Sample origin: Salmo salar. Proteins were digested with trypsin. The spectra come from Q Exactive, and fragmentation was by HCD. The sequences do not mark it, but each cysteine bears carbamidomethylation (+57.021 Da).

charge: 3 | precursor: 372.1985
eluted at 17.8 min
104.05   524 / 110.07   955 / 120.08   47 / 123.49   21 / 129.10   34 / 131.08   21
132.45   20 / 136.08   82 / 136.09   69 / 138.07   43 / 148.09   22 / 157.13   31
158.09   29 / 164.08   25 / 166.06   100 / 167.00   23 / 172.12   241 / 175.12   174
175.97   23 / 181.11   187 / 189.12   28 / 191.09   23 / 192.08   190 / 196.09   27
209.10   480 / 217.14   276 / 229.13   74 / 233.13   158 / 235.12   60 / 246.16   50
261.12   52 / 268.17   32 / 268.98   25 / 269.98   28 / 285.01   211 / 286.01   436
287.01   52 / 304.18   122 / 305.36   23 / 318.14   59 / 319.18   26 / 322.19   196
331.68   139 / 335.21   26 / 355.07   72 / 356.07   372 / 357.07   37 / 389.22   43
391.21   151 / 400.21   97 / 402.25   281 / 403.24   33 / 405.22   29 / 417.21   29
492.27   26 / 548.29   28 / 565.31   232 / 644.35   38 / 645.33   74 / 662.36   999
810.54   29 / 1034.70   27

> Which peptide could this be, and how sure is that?
MLAHPYGVAR, 0.99

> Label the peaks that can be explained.
662.36 y6 | 110.07 imm(H) | 104.05 imm(M) | 209.10 AH internal | 402.25 y4 | 217.14 a2 | 565.31 y5 | 322.19 LAH internal | 181.11 AH-CO internal | 175.12 y1 | 233.13 PY-CO internal | 331.68 y6²⁺ | 400.21 y7²⁺ | 136.08 imm(Y) | 229.13 y2-NH3 | 645.33 y6-NH3 | 235.12 HP internal | 318.14 PYG internal | 261.12 PY internal | 246.16 y2 | 417.21 PYGV internal | 158.09 y1-NH3 | 492.27 y9²⁺

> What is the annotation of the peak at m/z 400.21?
m/z 400.21 is due to y7²⁺, that is, the last 7 residues (HPYGVAR), charge 2+.

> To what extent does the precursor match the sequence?
Since the calculated m/z is 372.1991, the error works out to -1.5 ppm.

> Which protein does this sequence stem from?
Alpha-amylase (LOC100136478, A0ABM3EGJ1), residues 344 to 353.